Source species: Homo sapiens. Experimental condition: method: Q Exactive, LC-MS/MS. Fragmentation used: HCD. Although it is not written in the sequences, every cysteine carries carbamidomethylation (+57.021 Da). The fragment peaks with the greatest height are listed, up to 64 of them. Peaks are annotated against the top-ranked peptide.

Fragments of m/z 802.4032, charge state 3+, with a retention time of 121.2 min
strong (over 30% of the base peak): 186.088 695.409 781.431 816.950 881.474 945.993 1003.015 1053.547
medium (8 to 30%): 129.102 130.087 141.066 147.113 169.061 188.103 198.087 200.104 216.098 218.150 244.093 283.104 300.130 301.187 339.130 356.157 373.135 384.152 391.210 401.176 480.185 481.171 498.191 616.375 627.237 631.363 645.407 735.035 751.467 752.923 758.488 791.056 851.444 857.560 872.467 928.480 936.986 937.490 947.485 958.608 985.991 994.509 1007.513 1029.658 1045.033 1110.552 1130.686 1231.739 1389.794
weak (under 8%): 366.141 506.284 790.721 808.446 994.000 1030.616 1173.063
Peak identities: 147.11 y1, 218.15 y2, 645.41 y6, 758.49 y7, 857.56 y8, 958.61 y9, 1130.69 y11, 1231.74 y12, 616.38 y12++, 1389.79 y14, 695.41 y14++, 752.92 y15++, 781.43 y16++, 816.95 y17++, 881.47 y18++, 945.99 y19++, 1003.02 y20++, 1053.55 y21++, 1110.55 y22++, 186.09 b2, 300.13 b3, 401.18 b4, 129.10 y1-H2O, 130.09 y1-NH3, 808.45 y17-NH3++, 872.47 y18-H2O++, 936.99 y19-H2O++, 937.49 y19-NH3++, 994.00 y20-H2O++, 994.51 y20-NH3++, 1045.03 y21-NH3++, 169.06 b2-NH3, 283.10 b3-NH3, 384.15 b4-NH3, 498.19 b5-NH3, 627.24 b6-NH3, 188.10 int NT-CO, 198.09 int NT-H2O, 216.10 int NT, 244.09 int NE, 373.14 int NEE
Assignment: ANNTNEEAGDGTTTATVLARSIAK - near certain
Modifications: none | Elemental formula: C97H165N31O40 | Backbone bonds with an ion: 17 of 23 | From protein: 60 kDa heat shock protein, mitochondrial (HSPD1, P10809) | Neutral mass: 2404.188 Da | Order not fixed by the main ion series: A1-N2, G11-T12, T14-A15, A19-I22